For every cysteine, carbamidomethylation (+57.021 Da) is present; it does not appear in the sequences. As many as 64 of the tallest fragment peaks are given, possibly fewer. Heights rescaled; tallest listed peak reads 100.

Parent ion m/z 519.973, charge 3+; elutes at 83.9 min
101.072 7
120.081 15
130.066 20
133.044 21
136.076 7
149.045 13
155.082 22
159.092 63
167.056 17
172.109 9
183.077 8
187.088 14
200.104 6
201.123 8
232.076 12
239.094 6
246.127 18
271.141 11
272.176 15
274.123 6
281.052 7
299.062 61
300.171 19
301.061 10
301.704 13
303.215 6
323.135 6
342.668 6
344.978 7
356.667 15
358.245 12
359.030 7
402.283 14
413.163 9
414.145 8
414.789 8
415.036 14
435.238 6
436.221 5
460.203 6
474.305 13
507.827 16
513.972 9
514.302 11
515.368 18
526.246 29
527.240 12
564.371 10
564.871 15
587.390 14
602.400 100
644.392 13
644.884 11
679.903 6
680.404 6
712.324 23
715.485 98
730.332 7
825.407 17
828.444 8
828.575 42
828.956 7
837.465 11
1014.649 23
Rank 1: QAACIWLLSLVRK 0.99
Formula: C71H120N20O17S
Intensity explained: 67%
Bond coverage: 10 of 12
From protein: Proteasome adapter and scaffold protein ECM29 (ECPAS, Q5VYK3)
Measured neutral mass: 1556.897 Da
Explained peaks:
602.40: y5
715.49: y6
159.09: immonium W
828.58: y7
526.25: b5-H2O
712.32: b6-H2O
1014.65: y8
133.04: immonium C(cam)
300.17: internal IW
246.13: internal CI-CO
515.37: y4
825.41: b7-H2O
507.83: y8^2+
272.18: internal IW-CO
402.28: y3
644.39: y10^2+
301.70: y5^2+
232.08: internal AC
358.25: y6^2+
271.14: b3
514.30: precursor-H2O^3+ M+1
564.37: y9^2+
413.16: b4-H2O
172.11: a2
513.97: precursor-H2O^3+
201.12: internal LS
414.79: y7^2+
414.15: b4-NH3
183.08: b2-NH3
730.33: b6
101.07: a1
680.40: y11^2+ M+1
200.10: b2
303.22: y2
460.20: internal CIW
274.12: internal CI
679.90: y11^2+

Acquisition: Sample: Homo sapiens. Sample conditions: extract: whole proteome; method: triplex SILAC (light/medium/heavy), basic reversed-phase fractionation, Q Exactive; silac mix: light DMSO, medium lenalidomide 1 uM, heavy lenalidomide 10 uM; fraction: 12. The digest was prepared with trypsin. MS2 fragmentation method: HCD.